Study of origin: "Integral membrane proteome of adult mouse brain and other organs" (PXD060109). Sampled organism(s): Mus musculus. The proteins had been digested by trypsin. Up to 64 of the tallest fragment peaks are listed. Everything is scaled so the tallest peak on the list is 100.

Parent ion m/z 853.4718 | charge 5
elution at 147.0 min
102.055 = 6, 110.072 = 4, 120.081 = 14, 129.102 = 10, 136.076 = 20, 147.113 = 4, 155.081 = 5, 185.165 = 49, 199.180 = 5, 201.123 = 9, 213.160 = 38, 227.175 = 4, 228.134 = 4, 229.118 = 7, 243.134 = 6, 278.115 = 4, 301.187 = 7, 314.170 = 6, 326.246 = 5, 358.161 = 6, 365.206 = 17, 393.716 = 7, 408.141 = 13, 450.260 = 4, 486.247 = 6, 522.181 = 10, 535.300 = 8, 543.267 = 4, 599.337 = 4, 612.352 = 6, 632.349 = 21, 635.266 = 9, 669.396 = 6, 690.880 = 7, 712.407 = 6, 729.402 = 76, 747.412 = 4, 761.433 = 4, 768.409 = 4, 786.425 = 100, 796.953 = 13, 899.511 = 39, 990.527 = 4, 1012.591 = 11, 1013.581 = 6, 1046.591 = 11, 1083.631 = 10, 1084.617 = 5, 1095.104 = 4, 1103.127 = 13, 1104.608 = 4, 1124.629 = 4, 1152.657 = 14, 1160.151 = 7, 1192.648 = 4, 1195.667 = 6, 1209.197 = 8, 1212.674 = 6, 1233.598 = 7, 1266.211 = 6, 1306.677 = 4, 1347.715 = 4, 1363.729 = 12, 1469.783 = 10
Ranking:
* VLLDNLDKLQALANALLEKEVINYEDIEALIGPPPHGPK (very strong, 99%)
Mods: none; Theoretical neutral mass: 4262.3202 Da; Precursor mass error: +0.6 ppm; Bond coverage: 20 of 38; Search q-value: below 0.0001; Taxon: Mus musculus; Measured neutral mass: 4262.323 Da; Order not fixed by the main ion series: V1-L2, D4-Q10, L12-N14, L16-E20, V21-I22, Y24-D26, P35-H36, G37-P38
Fragment ions:
102.055 = 6 [Imm-E], 110.072 = 4 [Imm-H], 120.081 = 14 [n/a], 129.102 = 10 [y1-H2O], 136.076 = 20 [Imm-Y], 147.113 = 4 [y1], 155.081 = 5 [int. GP], 185.165 = 49 [a2], 199.180 = 5 [int. LL-CO], 201.123 = 9 [int. LD-CO], 213.160 = 38 [b2], 227.175 = 4 [int. LL], 228.134 = 4 [int. NL], 229.118 = 7 [int. LD], 243.134 = 6 [int. LE], 278.115 = 4 [int. NY], 301.187 = 7 [y3], 314.170 = 6 [int. IEA], 326.246 = 5 [b3], 358.161 = 6 [int. EDI], 365.206 = 17 [y7 2+], 393.716 = 7 [y8 2+], 408.141 = 13 [int. YED], 450.260 = 4 [y9 2+], 486.247 = 6 [int. PPPHG], 522.181 = 10 [int. NYED], 535.300 = 8 [y5], 543.267 = 4 [n/a], 599.337 = 4 [n/a], 612.352 = 6 [b11 2+], 632.349 = 21 [y6], 635.266 = 9 [n/a], 669.396 = 6 [n/a], 690.880 = 7 [n/a], 712.407 = 6 [n/a], 729.402 = 76 [y7], 747.412 = 4 [n/a], 761.433 = 4 [b14 2+], 768.409 = 4 [n/a], 786.425 = 100 [y8], 796.953 = 13 [b15 2+], 899.511 = 39 [y9], 990.527 = 4 [n/a], 1012.591 = 11 [y10], 1013.581 = 6 [n/a], 1046.591 = 11 [n/a], 1083.631 = 10 [y11], 1084.617 = 5 [n/a], 1095.104 = 4 [n/a], 1103.127 = 13 [b20 2+], 1104.608 = 4 [n/a], 1124.629 = 4 [n/a], 1152.657 = 14 [b10], 1160.151 = 7 [n/a], 1192.648 = 4 [n/a], 1195.667 = 6 [n/a], 1209.197 = 8 [b22 2+], 1212.674 = 6 [y12], 1233.598 = 7 [n/a], 1266.211 = 6 [b23 2+], 1306.677 = 4 [n/a], 1347.715 = 4 [n/a], 1363.729 = 12 [n/a], 1469.783 = 10 [b26 2+]